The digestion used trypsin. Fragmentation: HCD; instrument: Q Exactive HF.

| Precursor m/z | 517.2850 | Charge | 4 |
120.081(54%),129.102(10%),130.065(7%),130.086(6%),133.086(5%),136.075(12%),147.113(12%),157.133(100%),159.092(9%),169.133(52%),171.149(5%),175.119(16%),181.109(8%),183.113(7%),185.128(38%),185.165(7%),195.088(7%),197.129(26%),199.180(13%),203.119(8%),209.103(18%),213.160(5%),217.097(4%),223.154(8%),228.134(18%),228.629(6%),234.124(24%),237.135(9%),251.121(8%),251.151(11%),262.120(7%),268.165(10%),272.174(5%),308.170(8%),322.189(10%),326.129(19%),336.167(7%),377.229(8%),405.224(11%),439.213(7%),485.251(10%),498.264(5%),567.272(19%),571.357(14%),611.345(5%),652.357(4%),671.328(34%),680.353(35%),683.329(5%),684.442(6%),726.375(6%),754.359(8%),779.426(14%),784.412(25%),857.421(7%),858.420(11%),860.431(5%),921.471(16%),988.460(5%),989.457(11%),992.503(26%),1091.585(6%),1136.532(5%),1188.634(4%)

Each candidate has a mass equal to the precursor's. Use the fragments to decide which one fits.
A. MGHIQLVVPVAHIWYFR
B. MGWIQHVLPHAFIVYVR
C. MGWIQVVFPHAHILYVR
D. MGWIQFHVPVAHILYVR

A, namely MGHIQLVVPVAHIWYFR.

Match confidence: very strong
Ions assigned:
120.081: Imm-F
136.075: Imm-Y
159.092: Imm-W
175.119: y1
268.165: internal PVA
308.170: internal GHI
322.189: y2
326.129: b3
336.167: y4(2+)
405.224: internal PVAH
439.213: b4
485.251: y3
567.272: b5
652.357: a6
671.328: y4
680.353: b6
779.426: b7
784.412: y5
921.471: y6
992.503: y7
1091.585: y8
1188.634: y9
Probably co-isolated: VHGGGFAGAILSVIPR [z=3] - b2 237.135, y2 272.174, y5 571.357, b8 683.329, y6 684.442, b9 754.359